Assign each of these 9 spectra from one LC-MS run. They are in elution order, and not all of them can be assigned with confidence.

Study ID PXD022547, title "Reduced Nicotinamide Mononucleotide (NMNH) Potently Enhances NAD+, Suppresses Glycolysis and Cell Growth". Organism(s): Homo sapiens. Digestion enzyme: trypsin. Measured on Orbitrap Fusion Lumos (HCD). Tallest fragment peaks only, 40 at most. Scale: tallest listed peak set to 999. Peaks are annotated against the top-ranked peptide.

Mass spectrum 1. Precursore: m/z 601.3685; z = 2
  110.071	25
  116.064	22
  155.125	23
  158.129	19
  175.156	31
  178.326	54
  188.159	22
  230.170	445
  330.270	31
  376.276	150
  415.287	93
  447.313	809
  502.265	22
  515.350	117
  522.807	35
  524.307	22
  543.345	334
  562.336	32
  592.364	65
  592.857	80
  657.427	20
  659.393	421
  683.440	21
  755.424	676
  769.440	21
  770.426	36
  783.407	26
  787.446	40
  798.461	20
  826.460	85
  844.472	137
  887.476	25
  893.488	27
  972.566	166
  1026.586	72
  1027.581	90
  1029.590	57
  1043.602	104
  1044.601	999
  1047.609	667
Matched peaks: 376.276 y1, 447.313 y2, 562.336 y3, 659.393 y4, 787.446 y5, 844.472 y6, 415.287 b2, 543.345 b3, 755.424 b5, 826.460 b6, 769.440 y5-H2O, 770.426 y5-NH3, 330.270 a1, 515.350 a3, 798.461 a6, 592.364 precursor-H2O++, 592.857 precursor-NH3++, 230.170 cleaved tag
Best candidate: K(tmt)GQPDAK(tmt)
Certainty: 0.80
Runners-up: (tmt)-KGQPDAK(tmt) - 0.15
The peaks do not settle the modification site.
Precursor neutral mass: 1200.722 Da

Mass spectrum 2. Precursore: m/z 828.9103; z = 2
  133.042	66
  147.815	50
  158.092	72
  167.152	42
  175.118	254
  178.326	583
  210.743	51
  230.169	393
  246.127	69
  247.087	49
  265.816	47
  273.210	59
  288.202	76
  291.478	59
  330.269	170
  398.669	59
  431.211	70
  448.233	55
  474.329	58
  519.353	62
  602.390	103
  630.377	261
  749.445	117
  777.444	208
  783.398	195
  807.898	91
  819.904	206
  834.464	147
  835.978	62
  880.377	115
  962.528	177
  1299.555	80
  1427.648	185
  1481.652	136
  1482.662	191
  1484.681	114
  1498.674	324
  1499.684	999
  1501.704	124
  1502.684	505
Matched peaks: 175.118 y1, 288.202 y2, 448.233 y3, 880.377 y7, 1299.555 y11, 630.377 b4, 777.444 b5, 834.464 b6, 962.528 b7, 158.092 y1-NH3, 431.211 y3-NH3, 330.269 a1, 474.329 a3, 749.445 a5, 819.904 precursor-H2O++, 133.042 Imm-C(cam), 230.169 cleaved tag
Best candidate: (tmt)-KGSQFGQSC(cam)C(cam)LR
Certainty: 0.60
Runners-up: K(tmt)GSQFGQSC(cam)C(cam)LR - 0.40
The peaks do not settle the modification site.
Precursor neutral mass: 1655.806 Da

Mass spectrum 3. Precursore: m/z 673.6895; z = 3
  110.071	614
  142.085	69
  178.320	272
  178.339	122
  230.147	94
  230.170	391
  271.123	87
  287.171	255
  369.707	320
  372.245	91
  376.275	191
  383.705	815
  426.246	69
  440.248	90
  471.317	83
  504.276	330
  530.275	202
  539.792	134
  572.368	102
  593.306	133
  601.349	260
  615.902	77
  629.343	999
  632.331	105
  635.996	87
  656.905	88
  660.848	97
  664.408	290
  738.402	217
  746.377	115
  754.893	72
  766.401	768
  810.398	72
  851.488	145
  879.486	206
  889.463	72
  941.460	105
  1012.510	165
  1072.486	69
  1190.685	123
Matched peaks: no ion series assigned
Best candidate: not identified
Precursor neutral mass: 2018.047 Da

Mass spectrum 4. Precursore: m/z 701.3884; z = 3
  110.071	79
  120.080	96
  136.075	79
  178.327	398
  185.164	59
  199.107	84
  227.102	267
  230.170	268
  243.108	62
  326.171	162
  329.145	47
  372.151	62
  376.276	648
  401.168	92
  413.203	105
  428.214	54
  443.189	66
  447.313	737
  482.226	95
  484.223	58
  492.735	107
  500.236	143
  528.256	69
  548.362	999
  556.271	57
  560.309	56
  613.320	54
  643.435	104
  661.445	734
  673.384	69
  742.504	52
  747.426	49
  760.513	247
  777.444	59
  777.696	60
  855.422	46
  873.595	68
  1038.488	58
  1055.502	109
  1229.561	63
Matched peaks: 376.276 y1, 447.313 y2, 548.362 y3, 661.445 y4, 760.513 y5, 873.595 y6, 401.168 b4, 500.236 b5, 1229.561 b12, 643.435 y4-H2O, 742.504 y5-H2O, 482.226 b5-H2O, 199.107 internal-PE-CO, 227.102 internal-PE, 243.108 internal-NQ, 326.171 internal-PEV, 329.145 internal-QEA, 372.151 internal-NQE, 413.203 internal-SPEV, 443.189 internal-NQEA, 613.320 internal-PEVSSI, 230.170 cleaved tag
Best candidate: SSPEVSSINQEALVLTAK(tmt)
Certainty: 0.90
Runners-up: none in contention
Precursor neutral mass: 2101.143 Da

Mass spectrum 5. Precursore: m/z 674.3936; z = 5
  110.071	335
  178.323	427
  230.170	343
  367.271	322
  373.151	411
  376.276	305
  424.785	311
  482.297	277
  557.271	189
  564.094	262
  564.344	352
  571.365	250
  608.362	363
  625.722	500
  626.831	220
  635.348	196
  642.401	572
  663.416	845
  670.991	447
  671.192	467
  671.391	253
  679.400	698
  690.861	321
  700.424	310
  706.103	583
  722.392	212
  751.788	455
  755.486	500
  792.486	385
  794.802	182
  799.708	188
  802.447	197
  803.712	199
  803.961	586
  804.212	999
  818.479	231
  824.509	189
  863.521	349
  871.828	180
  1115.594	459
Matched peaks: 376.276 y1, 367.271 y2++, 424.785 y3++, 482.297 y4++, 824.509 y8++, 625.722 y10+++, 663.416 y11+++, 706.103 y12+++, 751.788 y13+++, 794.802 y14+++, 818.479 y15+++, 871.828 y16+++, 571.365 b3, 642.401 b4, 755.486 b5, 1115.594 b8, 626.831 b9++, 690.861 b10++, 670.991 precursor-NH3^5, 110.071 Imm-H, 230.170 cleaved tag, 671.192 precursor-NH3^5 isotope, 671.391 precursor-NH3^5 2nd isotope
Best candidate: (tmt)-LVEALC(cam)AEHQINLIK(tmt)VDDN(deam)K(tmt)K(tmt)
Certainty: 0.98
Runners-up: none in contention
Precursor neutral mass: 3366.932 Da

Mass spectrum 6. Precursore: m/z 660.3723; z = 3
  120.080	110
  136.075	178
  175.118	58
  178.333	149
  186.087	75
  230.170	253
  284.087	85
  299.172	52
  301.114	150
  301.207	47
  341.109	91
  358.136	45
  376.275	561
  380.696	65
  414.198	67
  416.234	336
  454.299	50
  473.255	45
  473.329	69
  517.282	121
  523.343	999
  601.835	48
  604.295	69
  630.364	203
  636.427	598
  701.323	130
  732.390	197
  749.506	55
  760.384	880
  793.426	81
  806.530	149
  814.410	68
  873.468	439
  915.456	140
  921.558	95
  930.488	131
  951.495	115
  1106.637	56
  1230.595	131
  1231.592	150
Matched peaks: 376.275 y1, 523.343 y2, 636.427 y3, 749.506 y4, 806.530 y5, 921.558 y6, 1106.637 y8, 301.207 b1, 416.234 b2, 473.255 b3, 604.295 b4, 760.384 b6, 873.468 b7, 930.488 b8, 1230.595 b11, 732.390 a6, 186.087 internal-GQ, 299.172 internal-IGQ, 301.114 internal-GQD, 358.136 internal-GQDG, 414.198 internal-IGQD, 120.080 Imm-F, 230.170 cleaved tag, 1231.592 b11 isotope
Best candidate: (tmt)-AN(deam)GMGVIGQDGLLFK(tmt)
Certainty: 0.99
Runners-up: none in contention
Precursor neutral mass: 1978.095 Da

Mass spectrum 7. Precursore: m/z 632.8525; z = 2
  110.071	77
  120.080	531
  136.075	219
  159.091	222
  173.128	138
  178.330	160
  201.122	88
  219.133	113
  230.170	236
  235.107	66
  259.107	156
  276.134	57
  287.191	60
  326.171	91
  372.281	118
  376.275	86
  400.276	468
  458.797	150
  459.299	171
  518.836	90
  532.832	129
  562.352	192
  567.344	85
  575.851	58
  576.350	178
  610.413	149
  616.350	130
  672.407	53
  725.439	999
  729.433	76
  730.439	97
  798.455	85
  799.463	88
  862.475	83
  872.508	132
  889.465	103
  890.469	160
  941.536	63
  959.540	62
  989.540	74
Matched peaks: 219.133 y2, 287.191 b1, 400.276 b2, 610.413 b4, 725.439 b5, 872.508 b6, 959.540 b7, 201.122 y2-H2O, 941.536 b7-H2O, 372.281 a2, 235.107 internal-FS, 326.171 internal-PLD, 120.080 Imm-F, 230.170 cleaved tag
Best candidate: (tmt)-GIPLDFSSSL
Certainty: 0.99
Runners-up: none in contention
Precursor neutral mass: 1263.690 Da

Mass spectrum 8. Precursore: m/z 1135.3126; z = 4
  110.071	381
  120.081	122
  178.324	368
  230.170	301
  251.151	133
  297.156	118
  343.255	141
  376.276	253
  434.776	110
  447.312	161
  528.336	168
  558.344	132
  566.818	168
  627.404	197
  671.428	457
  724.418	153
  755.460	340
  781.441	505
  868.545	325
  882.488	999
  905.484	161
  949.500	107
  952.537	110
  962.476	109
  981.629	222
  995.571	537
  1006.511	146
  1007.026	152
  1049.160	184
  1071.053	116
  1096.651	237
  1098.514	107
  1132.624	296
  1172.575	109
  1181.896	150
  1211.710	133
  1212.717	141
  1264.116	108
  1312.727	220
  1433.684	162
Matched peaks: 376.276 y1, 447.312 y2, 724.418 y5, 781.441 y6, 882.488 y7, 995.571 y8, 1132.624 y9, 566.818 y9++, 343.255 b1, 528.336 b3, 627.404 b4, 755.460 b5, 868.545 b6, 981.629 b7, 1096.651 b8, 1312.727 b10, 905.484 b15++, 1006.511 b17++, 1049.160 b27+++, 1433.684 b25-NH3++, 251.151 internal-LH, 110.071 Imm-H, 120.081 Imm-F, 230.170 cleaved tag
Best candidate: (tmt)-LANVQLLDTDGGFVHSDGAISC(cam)HDMFDFLHLTGGGYAK(tmt) picked at isotope +1
Certainty: 0.90
Runners-up: none in contention
Precursor neutral mass: 4537.221 Da (M+1 peak)

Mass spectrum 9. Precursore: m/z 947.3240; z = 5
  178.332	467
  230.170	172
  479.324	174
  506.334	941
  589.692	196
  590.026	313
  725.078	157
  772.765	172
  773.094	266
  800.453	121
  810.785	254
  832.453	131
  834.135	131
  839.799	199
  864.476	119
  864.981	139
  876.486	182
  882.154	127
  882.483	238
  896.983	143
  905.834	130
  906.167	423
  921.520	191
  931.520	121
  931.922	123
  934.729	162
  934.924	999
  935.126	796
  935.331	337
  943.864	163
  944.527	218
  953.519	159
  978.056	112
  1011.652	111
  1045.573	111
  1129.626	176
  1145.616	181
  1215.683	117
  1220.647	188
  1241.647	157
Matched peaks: 479.324 y6++, 1011.652 b5, 506.334 b5++, 589.692 b10+++, 772.765 b15+++, 882.154 b18+++, 905.834 b19+++, 230.170 cleaved tag, 590.026 b10+++ isotope, 773.094 b15+++ isotope, 882.483 b18+++ isotope
Best candidate: (tmt)-IVK(tmt)PN(deam)GEK(tmt)PDEFESGISQALLELEM(ox)NSDLK(tmt)AQLR
Certainty: 0.35
Runners-up: (tmt)-IVK(tmt)PNGEK(tmt)PDEFESGISQALLELEM(ox)N(deam)SDLK(tmt)AQLR - 0.05; other - 0.60
The peaks do not settle the modification site.
Precursor neutral mass: 4731.584 Da